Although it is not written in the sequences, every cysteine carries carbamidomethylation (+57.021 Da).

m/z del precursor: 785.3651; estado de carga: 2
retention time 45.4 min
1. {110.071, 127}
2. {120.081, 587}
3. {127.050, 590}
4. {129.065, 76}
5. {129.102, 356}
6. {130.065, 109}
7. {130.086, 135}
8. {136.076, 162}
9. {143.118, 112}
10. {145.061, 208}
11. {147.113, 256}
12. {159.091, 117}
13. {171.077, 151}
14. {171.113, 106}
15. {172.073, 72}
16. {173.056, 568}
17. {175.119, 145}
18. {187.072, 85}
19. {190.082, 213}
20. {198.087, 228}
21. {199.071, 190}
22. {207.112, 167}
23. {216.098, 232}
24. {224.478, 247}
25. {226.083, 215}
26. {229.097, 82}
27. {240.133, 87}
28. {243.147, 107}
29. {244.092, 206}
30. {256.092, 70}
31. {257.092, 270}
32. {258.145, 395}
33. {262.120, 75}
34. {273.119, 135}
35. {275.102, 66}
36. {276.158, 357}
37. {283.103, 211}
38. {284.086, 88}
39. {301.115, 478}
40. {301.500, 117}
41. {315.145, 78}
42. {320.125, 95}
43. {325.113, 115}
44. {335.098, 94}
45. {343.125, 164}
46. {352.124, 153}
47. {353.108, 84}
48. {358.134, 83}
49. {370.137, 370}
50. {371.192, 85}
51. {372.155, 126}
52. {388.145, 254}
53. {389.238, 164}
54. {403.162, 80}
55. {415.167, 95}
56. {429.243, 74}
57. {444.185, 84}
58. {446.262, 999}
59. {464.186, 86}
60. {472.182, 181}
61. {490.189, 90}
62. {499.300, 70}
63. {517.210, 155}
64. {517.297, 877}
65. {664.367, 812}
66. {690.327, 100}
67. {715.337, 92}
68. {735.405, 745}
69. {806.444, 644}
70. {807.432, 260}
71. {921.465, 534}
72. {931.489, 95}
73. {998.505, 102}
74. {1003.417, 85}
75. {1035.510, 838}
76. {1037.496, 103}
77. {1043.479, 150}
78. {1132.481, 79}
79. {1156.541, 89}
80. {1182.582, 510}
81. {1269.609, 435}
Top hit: GDQSFNDAAFAGLEK
Probability correct: 99%
Could also be: nothing close
Calculated mass: 1568.7107 Da; Precursor mass error: +3.1 ppm; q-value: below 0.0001
Annotation:
ion	m/z
F immonium	120.081
int AG	129.065
y1-H2O	129.102
y1-NH3	130.086
int GL-CO	143.118
a2	145.061
y1	147.113
int GL	171.113
b2	173.056
int DA	187.072
int QS-H2O	198.087
int QS	216.098
int DQ	244.092
y2-H2O	258.145
int FN	262.120
a3	273.119
y2	276.158
b3-H2O	283.103
b3-NH3	284.086
b3	301.115
b4-H2O	370.137
int AGLE	371.192
b4	388.145
y3	389.238
y4	446.262
b5-H2O	517.210
y5	517.297
y6	664.367
y13-H2O++	690.327
y7	735.405
y8	806.444
y9	921.465
y10	1035.510
y11	1182.582
y12	1269.609

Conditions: The sample was prepared from Streptomyces peucetius subsp. caesius. The digestion used trypsin. Fragment spectra were generated by HCD and measured on Q Exactive HF.